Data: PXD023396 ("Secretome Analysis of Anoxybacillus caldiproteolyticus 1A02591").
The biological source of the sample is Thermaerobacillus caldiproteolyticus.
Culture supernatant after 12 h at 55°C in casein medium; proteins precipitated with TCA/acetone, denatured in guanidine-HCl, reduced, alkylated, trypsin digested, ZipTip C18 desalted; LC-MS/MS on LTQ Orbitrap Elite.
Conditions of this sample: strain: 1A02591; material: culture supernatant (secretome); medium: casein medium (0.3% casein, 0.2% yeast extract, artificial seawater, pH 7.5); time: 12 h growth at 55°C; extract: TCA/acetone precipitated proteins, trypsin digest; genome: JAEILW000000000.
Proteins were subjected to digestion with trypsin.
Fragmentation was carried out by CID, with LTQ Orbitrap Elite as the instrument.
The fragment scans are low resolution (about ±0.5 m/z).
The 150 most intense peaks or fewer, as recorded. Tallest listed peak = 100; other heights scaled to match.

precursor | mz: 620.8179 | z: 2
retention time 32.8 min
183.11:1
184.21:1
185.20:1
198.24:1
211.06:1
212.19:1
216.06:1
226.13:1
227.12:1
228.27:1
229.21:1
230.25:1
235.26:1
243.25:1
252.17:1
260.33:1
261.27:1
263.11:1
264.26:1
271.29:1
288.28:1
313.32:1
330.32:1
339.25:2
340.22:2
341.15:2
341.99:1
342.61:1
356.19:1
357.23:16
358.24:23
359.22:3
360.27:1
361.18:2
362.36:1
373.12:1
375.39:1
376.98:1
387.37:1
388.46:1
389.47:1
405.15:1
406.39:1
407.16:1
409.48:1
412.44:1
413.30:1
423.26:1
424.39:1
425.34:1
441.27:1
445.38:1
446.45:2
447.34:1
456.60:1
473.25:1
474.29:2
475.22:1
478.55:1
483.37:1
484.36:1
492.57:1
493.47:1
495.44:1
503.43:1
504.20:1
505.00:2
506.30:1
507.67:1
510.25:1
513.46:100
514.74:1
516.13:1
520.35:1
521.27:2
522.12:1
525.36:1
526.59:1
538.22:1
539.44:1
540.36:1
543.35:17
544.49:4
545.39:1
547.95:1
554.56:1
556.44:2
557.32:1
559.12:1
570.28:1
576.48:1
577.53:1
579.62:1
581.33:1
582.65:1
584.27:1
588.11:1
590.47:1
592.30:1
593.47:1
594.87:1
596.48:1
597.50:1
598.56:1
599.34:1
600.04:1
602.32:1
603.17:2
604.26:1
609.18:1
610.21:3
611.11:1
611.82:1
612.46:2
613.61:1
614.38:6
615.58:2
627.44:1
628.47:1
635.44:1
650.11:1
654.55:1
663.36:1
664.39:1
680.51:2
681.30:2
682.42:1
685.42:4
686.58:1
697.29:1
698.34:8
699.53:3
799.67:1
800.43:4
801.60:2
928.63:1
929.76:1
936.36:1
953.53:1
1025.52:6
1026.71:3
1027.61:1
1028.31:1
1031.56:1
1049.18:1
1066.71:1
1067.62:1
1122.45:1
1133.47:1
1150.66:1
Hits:
#1 TNPQDAAPGTIR (near certain)
Modifications: none
Monoisotopic mass: 1239.6208 Da
Precursor mass error: +0.4 ppm
Explained intensity: 59%
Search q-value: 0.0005
Source protein: Nucleoside diphosphate kinase (ndk, A0A7V9Z6Q1)
Position in protein: 91-102
Species: Thermaerobacillus caldiproteolyticus
Residues whose order the peaks leave open: T1-N2, P3-Q4, P8-R12
Identified fragments: 513.46: y10(2+) | 543.35: y5 | 698.34: b7 | 1025.52: y10 | 614.38: y6 | 800.43: y8 | 544.49: y5 iso1 | 685.42: y7 | 1026.71: y10 iso1 | 610.21: b6-17 | 699.53: b7 iso1 | 801.60: y8 iso1 | 615.58: y6 iso1 | 686.58: y7 iso1 | 611.11: b6-17 iso1